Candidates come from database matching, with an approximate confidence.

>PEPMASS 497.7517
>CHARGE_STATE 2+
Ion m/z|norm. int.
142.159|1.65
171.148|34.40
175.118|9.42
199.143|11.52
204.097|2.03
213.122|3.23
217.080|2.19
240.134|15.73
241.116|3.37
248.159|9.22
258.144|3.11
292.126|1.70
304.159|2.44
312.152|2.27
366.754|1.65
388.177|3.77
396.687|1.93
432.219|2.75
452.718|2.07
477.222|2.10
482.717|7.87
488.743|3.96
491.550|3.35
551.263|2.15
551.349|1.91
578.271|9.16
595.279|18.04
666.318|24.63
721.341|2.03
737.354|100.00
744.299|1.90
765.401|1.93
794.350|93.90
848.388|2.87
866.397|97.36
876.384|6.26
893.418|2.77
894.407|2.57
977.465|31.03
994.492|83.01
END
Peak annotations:
- 175.12: y1
- 304.16: y2
- 432.22: y3
- 595.28: y4
- 666.32: y5
- 737.35: y6
- 866.40: y7
- 258.14: b2
- 848.39: y7-H2O
- 240.13: b2-H2O
- 241.12: b2-NH3
- 312.15: b3-NH3
- 488.74: prec-H2O++
- 994.49: prec
- 292.13: int(YQ)
Best candidate: KEAAYQER
ID confidence: 0.99
Alternative assignments: none in contention
Modifications: none | Chemical formula: C42H67N13O15 | Share of listed intensity explained: 60% | Protein: RNA-binding protein 25 (RBM25, P49756) | Termini: one end was not made by the enzyme

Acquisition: The sample under study is from Homo sapiens. Recorded for this sample: strain: HCT116; material: cells; treatment: doxorubicin and biotin; dose: doxorubicin 1 µM; biotin 50 µM; time: 24 h; medium: McCoy's 5A with dialyzed FBS; extract: streptavidin enrichment of biotinylated proteins. Enzymatic digestion was performed using trypsin. Spectra from Q Exactive. These are deconvoluted peaks, so an ion of higher charge, the precursor included, can appear at its 1+ m/z.